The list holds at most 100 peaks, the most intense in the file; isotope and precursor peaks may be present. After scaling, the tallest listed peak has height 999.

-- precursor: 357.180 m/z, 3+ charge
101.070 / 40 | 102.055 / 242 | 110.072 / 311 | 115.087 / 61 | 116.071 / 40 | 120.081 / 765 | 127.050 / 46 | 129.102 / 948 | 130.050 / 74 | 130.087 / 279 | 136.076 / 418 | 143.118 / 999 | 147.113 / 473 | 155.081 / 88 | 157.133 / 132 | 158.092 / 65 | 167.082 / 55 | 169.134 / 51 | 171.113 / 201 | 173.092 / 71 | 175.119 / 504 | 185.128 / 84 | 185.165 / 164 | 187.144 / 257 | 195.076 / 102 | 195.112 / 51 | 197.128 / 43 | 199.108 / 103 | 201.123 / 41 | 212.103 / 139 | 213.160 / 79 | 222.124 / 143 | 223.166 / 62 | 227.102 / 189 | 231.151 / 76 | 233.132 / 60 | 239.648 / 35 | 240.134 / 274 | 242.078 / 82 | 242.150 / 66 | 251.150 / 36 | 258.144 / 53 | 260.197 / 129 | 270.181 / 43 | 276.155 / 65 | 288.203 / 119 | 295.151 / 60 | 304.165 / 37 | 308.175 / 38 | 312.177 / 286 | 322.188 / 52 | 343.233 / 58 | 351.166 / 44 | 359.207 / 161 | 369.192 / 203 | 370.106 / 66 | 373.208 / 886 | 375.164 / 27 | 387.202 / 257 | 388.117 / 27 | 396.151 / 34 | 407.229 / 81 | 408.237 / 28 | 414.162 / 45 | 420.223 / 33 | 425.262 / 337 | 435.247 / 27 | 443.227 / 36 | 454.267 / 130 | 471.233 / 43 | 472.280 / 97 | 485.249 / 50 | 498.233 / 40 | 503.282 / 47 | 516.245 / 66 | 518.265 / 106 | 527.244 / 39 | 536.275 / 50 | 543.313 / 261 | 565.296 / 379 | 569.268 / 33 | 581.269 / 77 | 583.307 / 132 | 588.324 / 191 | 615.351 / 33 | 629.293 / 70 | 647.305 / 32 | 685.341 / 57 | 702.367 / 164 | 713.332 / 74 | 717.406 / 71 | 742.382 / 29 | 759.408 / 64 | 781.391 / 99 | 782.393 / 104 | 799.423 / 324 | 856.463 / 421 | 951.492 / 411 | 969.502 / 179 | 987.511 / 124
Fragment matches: 102.055 = a(1) | 120.081 = imm F | 129.102 = y(1)-H2O | 130.087 = y(1)-NH3 | 147.113 = y(1) | 240.134 = b(2)-H2O | 258.144 = b(2) | 260.197 = y(2) | 343.233 = y(3)-CH4SO | 387.202 = b(3)-H2O | 407.229 = y(3) | 516.245 = b(4)-H2O | 518.265 = y(4)-H2O | 536.275 = y(4) | 647.305 = y(5)-H2O
Peptide matches:
* EKFEEM[Oxidation]IK	0.99
Mods: oxidation on M6; Bond coverage: 5 of 7; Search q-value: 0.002; Taxon: Mus musculus

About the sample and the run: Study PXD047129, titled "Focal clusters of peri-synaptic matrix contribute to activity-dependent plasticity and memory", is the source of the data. The sample is from Mus musculus. The study asks whether activity-dependent remodelling of peri-synaptic extracellular matrix carrying CS56 chondroitin sulfate glycoepitopes contributes to synaptic plasticity and memory in mice. CS56 co-immunoprecipitation from synaptosomal and light membrane fractions was analysed by in-gel digestion and LC-MS/MS to identify CS56-carrying or CS56-binding synaptic proteins. Protein cleavage by trypsin. Data acquired on Q Exactive HF.